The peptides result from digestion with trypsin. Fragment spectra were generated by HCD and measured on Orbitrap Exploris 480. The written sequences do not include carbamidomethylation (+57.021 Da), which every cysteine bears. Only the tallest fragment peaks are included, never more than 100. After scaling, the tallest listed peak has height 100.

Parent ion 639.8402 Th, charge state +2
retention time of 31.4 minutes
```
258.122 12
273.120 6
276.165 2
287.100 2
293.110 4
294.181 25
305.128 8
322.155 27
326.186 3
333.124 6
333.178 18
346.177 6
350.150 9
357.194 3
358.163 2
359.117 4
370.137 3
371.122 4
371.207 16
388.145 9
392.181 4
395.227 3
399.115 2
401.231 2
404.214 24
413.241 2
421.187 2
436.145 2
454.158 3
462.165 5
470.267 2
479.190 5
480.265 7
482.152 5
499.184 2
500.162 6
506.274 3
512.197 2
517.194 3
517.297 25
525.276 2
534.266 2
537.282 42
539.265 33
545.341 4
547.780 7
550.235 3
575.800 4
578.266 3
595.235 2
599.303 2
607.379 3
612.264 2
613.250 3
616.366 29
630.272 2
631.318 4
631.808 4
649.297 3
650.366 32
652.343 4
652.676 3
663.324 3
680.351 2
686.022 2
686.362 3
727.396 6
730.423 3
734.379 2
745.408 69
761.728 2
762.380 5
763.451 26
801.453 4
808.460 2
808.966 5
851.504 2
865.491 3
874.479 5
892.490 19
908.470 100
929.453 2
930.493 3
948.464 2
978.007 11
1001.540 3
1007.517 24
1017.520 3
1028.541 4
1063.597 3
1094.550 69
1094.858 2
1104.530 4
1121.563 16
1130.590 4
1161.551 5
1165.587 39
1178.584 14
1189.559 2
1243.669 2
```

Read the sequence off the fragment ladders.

The precursor ion (m/z 639.8402, charge 2+) has a neutral mass of 1277.666 Da.

The y ladder begins at 19.018 (water plus a proton) and is read from the C-terminus:
y? 333.178: +314.160 = a gap that may be K + W (this step gives no order)
y? 404.214: +71.036 = A
y? 517.297: +113.083 = L/I
y? 616.366: +99.069 = V
y? 745.408: +129.042 = E
y? 908.470: +163.062 = Y
y? 1094.550: +186.080 = W
y? 1165.587: +71.037 = A
End of the y ladder to MH+: 113.09 = L/I

b series, N-terminal end first, starting from the mass of a proton (1.007):
b? 371.207: +370.200 = a gap of unknown composition
b? 534.266: +163.059 = Y
b? 762.380: +228.114 = a gap that may be D + L/I, or E + V (this step gives no order)

Combined: LAWYEVLA[314.160 Da]. These steps give only the mass of each gap. L is written for L/I.

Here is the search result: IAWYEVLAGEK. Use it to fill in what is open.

314.160: GEK, 314.159 by calculation
Whole peptide: calculated 1277.666 Da, measured 1277.666.

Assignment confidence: very strong, 99%
Marked peaks:
y8	908.470
y9	1094.550
y7	745.408
y10	1165.587
y9-NH3^2	539.265
y6	616.366
int(WY-CO)	322.155
y5	517.297
y4	404.214
y3	333.178
b3	371.207
int(AW)	258.122
int(WY)	350.150
y9^2	547.780
y7-H2O	727.396
b6	762.380
int(WYE)	479.190
int(YEV)	392.181
a4	506.274
int(EVLA)	413.241
int(AWY)	421.187
b4	534.266
Likely also present: TGNDELLGWFK [z=2] - b3 273.120, y2 294.181, b4 388.145, y4 537.282, b6 630.272, y5 650.366, y6 763.451, y7 892.490, y8 1007.517, y9 1121.563, y10 1178.584